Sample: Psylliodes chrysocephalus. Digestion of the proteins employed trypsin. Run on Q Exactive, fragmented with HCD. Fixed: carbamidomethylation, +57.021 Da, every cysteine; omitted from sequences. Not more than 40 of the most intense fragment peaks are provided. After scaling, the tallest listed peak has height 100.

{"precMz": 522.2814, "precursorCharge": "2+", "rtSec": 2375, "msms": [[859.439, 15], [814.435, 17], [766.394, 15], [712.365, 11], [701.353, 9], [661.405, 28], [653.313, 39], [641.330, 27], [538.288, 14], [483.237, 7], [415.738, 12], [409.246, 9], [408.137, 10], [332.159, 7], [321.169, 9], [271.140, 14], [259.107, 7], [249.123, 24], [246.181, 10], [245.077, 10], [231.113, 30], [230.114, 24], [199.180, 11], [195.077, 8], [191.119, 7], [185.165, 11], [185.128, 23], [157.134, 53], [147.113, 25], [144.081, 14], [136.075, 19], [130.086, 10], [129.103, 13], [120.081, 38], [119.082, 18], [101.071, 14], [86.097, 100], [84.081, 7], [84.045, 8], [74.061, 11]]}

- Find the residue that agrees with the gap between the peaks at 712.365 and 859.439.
  Peak-to-peak difference 147.074; matches phenylalanine (F), residue mass 147.068.

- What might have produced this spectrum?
  ALFAPYAYK, firm

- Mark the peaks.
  {"immonium K-NH3": 84.081, "immonium L/I": 86.097, "immonium F": 120.081, "y1-H2O": 129.103, "y1-NH3": 130.086, "immonium Y": 136.075, "y1": 147.113, "a2": 157.134, "b2": 185.128, "y5++": 321.169, "int. APY": 332.159, "y5": 641.330, "y6": 712.365, "y7": 859.439}